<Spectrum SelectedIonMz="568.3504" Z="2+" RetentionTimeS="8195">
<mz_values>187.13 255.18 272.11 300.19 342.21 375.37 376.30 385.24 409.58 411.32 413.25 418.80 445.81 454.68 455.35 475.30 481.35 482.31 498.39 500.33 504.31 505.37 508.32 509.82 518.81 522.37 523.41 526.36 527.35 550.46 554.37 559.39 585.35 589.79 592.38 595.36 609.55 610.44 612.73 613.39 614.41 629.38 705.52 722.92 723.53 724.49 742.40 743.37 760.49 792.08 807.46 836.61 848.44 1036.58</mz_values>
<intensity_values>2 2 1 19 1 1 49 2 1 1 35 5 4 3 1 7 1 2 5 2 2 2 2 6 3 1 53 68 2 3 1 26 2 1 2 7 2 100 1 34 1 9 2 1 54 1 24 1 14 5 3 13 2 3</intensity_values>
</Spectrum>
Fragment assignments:
376.30 y1
523.41 y2
610.44 y3
723.53 y4
836.61 y5
418.80 y5 2+
475.30 y6 2+
300.19 b3
413.25 b4
526.36 b5
613.39 b6
760.49 b7
592.38 y3-H2O
508.32 b5-H2O
595.36 b6-H2O
742.40 b7-H2O
385.24 a4
498.39 a5
559.39 prec-H2O 2+
527.35 b5 13C
614.41 b6 13C
724.49 y4 13C
743.37 b7-H2O 13C
Peptide call: DALLLSFK[TMT6plex]
Match confidence: 99%
Molecular formula: C51[13C]4H91N10[15N]O14
Theoretical neutral mass: 1134.6852 Da
Precursor error: +1.0 ppm
Matched intensity: 88%
From protein: Cleavage and polyadenylation specificity factor subunit 1 (CPSF1, Q10570)
Protein positions: 92-99
Taxon: Homo sapiens
Observed mass: 1134.686 Da
Order not fixed by the main ion series: D1-A2

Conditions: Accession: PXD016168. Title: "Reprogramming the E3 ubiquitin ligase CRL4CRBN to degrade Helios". Material from Homo sapiens was analysed. Conditions of this sample: run type: fraction series; strain: Jurkat; material: cells; health: T-cell acute lymphoblastic leukemia cell line; time: 4 hours; tmt channels: vehicle (DMSO) x3, ALV1 1 µM, ALV2 1 µM; fraction: 9. The protease here was trypsin. Instrument: Orbitrap Fusion Lumos; fragmentation: CID. Fragment masses are of low resolution, good to about 0.5 m/z.